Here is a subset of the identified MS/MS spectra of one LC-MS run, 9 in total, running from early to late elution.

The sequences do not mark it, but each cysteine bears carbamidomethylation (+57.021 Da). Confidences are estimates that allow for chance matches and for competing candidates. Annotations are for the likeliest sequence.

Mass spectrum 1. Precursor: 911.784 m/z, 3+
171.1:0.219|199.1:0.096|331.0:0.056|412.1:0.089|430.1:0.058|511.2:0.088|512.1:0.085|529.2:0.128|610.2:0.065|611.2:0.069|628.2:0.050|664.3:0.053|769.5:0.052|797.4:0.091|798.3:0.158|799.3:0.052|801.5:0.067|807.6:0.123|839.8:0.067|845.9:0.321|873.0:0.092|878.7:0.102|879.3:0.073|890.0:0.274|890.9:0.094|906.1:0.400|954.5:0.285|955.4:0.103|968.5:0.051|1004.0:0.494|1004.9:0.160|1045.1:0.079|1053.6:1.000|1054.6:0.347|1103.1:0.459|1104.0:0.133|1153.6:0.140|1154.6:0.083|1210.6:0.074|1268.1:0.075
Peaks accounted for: 171.1 a2+ | 199.1 b2+ | 511.2 b5-H2O+ | 529.2 b5+ | 610.2 b6-H2O+ | 611.2 b6-NH3+ | 628.2 b6+ | 664.3 y11++ | 769.5 y20+++ | 797.4 y13++ | 798.3 y7+ | 799.3 y7+ isotope | 807.6 y21+++ | 845.9 y22+++ | 878.7 y23+++ | 890.0 y15++ | 906.1 precursor-H2O+++ | 954.5 y16++ | 968.5 b17++ | 1004.0 y17++ | 1053.6 y18++ | 1103.1 y19++ | 1153.6 y20++ | 1210.6 y21++ | 1268.1 y22++
Peptide: VVDNTVVVEGKHEEREDGHGMIQR
Probability correct: 90%
Not ruled out: -
Modifications: none
Organism: Drosophila melanogaster
Order not fixed by the main ion series: G10-K11, H12-E13, E14-D17, G18-R24

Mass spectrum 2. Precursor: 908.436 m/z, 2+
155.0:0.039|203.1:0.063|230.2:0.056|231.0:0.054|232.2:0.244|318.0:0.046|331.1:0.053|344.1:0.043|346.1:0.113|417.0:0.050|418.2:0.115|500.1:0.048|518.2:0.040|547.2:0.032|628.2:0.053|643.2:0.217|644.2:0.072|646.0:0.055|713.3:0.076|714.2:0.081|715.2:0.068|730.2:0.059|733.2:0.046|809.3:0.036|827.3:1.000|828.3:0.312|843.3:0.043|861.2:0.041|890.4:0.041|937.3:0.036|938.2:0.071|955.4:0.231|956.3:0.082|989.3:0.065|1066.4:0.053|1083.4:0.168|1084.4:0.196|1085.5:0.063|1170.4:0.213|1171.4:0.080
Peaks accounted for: 203.1 a2+ | 232.2 y2+ | 318.0 a3+ | 331.1 y3+ | 346.1 b3+ | 417.0 b4+ | 418.2 y4+ | 500.1 b5-H2O+ | 518.2 b5+ | 628.2 b6-H2O+ | 643.2 y6+ | 644.2 y6+ isotope | 646.0 b6+ | 713.3 y7-NH3+ | 730.2 y7+ | 733.2 b7+ | 809.3 y8-H2O+ | 827.3 y8+ | 828.3 y8+ isotope | 843.3 b8-H2O+ | 861.2 b8+ | 937.3 y9-H2O+ | 938.2 y9-NH3+ | 955.4 y9+ | 956.3 y9+ isotope | 989.3 b9+ | 1066.4 y10-NH3+ | 1083.4 y10+ | 1170.4 y11+ | 1171.4 y11+ isotope
Peptide: VMDATQSQQPSPQSVGR
Probability correct: 99%
Not ruled out: -
Modifications: none
Organism: Drosophila melanogaster
Order not fixed by the main ion series: V1-D3, P12-Q13, G16-R17

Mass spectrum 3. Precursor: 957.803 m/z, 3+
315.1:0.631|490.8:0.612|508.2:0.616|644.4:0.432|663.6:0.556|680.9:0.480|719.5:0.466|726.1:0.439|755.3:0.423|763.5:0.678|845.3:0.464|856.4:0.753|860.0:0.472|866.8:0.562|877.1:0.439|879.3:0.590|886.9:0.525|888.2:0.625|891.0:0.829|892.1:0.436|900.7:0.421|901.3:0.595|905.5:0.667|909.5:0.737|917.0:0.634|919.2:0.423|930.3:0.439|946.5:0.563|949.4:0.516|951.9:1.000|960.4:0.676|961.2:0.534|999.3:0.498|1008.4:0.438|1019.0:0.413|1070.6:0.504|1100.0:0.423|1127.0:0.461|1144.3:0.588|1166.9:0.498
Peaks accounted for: 508.2 b4+ | 663.6 b11++ | 763.5 b13++ | 856.4 b15++ | 951.9 precursor-H2O+++ | 960.4 y8+ | 1144.3 b20++
Peptide: KLHEESEKETNEAVSSIMDEPEVIK
Probability correct: 90%
Not ruled out: -
Modifications: none
Organism: Drosophila melanogaster
Order not fixed by the main ion series: K1-E4, E5-N11, E12-A13, V14-S15, S16-I17, M18-E20, P21-K25

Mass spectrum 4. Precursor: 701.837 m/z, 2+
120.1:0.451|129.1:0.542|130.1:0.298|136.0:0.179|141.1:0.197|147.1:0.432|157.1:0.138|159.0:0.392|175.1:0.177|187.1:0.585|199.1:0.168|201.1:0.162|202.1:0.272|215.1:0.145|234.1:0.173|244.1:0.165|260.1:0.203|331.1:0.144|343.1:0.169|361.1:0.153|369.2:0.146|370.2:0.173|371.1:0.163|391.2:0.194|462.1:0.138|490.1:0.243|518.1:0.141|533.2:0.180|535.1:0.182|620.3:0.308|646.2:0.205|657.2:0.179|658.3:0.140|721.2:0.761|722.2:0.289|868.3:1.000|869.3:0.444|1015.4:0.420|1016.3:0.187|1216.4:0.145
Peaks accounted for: 120.1 immonium F | 129.1 y1-H2O+ | 147.1 y1+ | 159.0 a2+ | 187.1 b2+ | 260.1 y2+ | 361.1 y6++ | 370.2 b4-H2O+ | 391.2 y3+ | 518.1 b5-NH3+ | 535.1 b5+ | 620.3 y5+ | 721.2 y6+ | 722.2 y6+ isotope | 868.3 y7+ | 869.3 y7+ isotope | 1015.4 y8+ | 1016.3 y8+ isotope | 1216.4 y10+
Peptide: GESNFFTTQMIK
Probability correct: 99%
Not ruled out: -
Modifications: none
Organism: Drosophila melanogaster
Order not fixed by the main ion series: G1-E2, S3-N4, T8-Q9

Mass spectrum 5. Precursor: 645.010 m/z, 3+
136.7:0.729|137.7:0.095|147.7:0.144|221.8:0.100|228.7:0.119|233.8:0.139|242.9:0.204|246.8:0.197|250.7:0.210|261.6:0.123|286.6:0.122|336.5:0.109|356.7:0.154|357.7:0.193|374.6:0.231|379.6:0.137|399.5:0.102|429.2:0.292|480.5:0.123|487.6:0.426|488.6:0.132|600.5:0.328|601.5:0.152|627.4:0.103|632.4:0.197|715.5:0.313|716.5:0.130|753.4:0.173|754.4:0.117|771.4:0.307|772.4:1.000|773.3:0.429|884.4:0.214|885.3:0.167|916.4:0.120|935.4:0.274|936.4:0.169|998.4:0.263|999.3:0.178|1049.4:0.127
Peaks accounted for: 357.7 b6++ | 480.5 b4+ | 487.6 y4+ | 488.6 y4+ isotope | 600.5 y5+ | 601.5 y5+ isotope | 627.4 b5+ | 715.5 y6+ | 716.5 y6+ isotope | 753.4 b7-H2O+ | 771.4 b7+ | 772.4 y7+ | 773.3 y7+ isotope | 884.4 b8+ | 935.4 y8+ | 936.4 y8+ isotope | 998.4 b9+ | 999.3 b9+ isotope | 1049.4 y9+
Peptide: LQHTFSGLNYGDILQVK
Probability correct: 99%
Not ruled out: -
Modifications: none
Organism: Drosophila melanogaster
Order not fixed by the main ion series: L1-T4, L14-K17

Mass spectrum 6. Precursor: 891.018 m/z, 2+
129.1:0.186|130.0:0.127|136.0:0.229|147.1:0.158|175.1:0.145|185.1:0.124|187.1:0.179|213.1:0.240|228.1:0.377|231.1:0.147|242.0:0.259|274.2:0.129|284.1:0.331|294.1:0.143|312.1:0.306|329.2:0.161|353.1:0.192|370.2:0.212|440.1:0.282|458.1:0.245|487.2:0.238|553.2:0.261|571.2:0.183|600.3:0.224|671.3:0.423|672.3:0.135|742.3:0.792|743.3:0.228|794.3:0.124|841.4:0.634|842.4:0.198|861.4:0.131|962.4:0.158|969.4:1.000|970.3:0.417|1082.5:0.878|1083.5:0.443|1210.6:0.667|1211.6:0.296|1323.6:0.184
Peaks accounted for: 175.1 y1+ | 231.1 b2+ | 274.2 y2+ | 312.1 b3-H2O+ | 440.1 b4-H2O+ | 458.1 b4+ | 487.2 y4+ | 553.2 b5-H2O+ | 571.2 b5+ | 600.3 y5+ | 671.3 y6+ | 672.3 y6+ isotope | 742.3 y7+ | 743.3 y7+ isotope | 794.3 b7-H2O+ | 841.4 y8+ | 842.4 y8+ isotope | 969.4 y9+ | 970.3 y9+ isotope | 1082.5 y10+ | 1083.5 y10+ isotope | 1210.6 y11+ | 1211.6 y11+ isotope | 1323.6 y12+
Peptide: ETVQLQLQVAALNVVR
Probability correct: 99%
Not ruled out: -
Modifications: none
Organism: Drosophila melanogaster
Order not fixed by the main ion series: E1-T2, V3-Q4, N13-V14

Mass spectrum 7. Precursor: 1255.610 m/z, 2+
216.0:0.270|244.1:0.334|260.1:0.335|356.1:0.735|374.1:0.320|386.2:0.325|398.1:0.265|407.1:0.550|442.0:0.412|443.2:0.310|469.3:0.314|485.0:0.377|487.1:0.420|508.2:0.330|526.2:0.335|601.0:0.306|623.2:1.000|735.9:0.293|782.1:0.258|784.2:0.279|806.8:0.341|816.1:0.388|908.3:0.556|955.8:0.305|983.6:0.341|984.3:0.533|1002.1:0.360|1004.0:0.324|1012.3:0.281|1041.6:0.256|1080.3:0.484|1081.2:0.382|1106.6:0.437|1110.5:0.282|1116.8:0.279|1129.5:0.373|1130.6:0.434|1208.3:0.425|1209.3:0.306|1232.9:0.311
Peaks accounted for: 216.0 b2+ | 260.1 y2+ | 356.1 b4-H2O+ | 374.1 b4+ | 407.1 y3+ | 487.1 b5+ | 526.2 b6-H2O+ | 623.2 y5+ | 784.2 b8-NH3+ | 908.3 y8+ | 1012.3 y18++ | 1208.3 y11+ | 1209.3 y11+ isotope
Peptide: SQSALGPCQM(ox)LLQTAGDISEFIK
Probability correct: 90%
Not ruled out: -
Modifications: oxidation on M10
Organism: Drosophila melanogaster
Order not fixed by the main ion series: S1-Q2, S3-A4, G6-L12, Q13-A15, G16-I18, S19-E20, I22-K23

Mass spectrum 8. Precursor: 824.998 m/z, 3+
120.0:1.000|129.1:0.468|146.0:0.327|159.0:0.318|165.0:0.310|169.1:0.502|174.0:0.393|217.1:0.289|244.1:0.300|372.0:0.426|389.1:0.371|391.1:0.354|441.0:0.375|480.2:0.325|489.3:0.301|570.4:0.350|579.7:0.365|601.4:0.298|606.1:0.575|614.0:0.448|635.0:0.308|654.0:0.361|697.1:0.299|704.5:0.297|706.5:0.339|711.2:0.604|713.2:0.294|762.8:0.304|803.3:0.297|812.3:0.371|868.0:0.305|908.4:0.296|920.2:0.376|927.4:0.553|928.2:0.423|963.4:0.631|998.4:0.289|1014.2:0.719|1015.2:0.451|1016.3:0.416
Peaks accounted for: 120.0 immonium F | 146.0 a1+ | 174.0 b1+ | 480.2 y4+ | 654.0 y6+ | 697.1 b5+ | 706.5 y14++ | 711.2 y7+ | 812.3 y8+ | 927.4 y9+ | 1014.2 y10+ | 1015.2 y10+ isotope
Peptide: (ac)-MDTCFFCGAVDLSDTGSSSSMR
Probability correct: 90%
Not ruled out: -
Modifications: acetylation on the N-terminus
Organism: Drosophila melanogaster
Order not fixed by the main ion series: D2-F5, F6-G8, A9-L12, S19-R22

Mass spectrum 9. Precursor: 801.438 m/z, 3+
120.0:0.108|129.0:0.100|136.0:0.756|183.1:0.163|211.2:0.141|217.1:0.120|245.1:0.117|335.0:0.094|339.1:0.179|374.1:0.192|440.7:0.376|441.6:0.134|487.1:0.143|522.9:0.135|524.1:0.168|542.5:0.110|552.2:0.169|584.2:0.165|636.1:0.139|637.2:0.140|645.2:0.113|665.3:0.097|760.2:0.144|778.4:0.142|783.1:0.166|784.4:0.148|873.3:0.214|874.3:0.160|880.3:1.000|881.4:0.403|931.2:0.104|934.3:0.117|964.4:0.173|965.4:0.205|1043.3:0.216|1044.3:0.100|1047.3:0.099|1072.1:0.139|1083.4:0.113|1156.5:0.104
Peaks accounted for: 120.0 immonium F | 136.0 immonium Y | 335.0 y3+ | 440.7 y8++ | 636.1 y6+ | 760.2 b7+ | 783.1 y7+ | 873.3 b8+ | 880.3 y8+ | 881.4 y8+ isotope | 1043.3 y9+ | 1044.3 y9+ isotope | 1083.4 b10+ | 1156.5 y10+
Peptide: TAFLQAQIPLYLYPFLSTTSK
Probability correct: 99%
Not ruled out: -
Modifications: none
Organism: Drosophila melanogaster
Order not fixed by the main ion series: T1-Q7, P9-L10, L16-T18, T19-K21

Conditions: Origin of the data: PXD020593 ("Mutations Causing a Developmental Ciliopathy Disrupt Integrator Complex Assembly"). Organisms in this study: Drosophila melanogaster and Homo sapiens. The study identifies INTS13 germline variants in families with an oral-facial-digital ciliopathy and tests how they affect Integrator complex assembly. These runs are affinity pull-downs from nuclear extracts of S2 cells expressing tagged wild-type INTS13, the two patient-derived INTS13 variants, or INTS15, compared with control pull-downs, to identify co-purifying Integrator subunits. Experimental condition: strain: S2. Digest: trypsin. Instrument | Orbitrap Fusion. The fragment scans are low resolution (about ±0.5 m/z).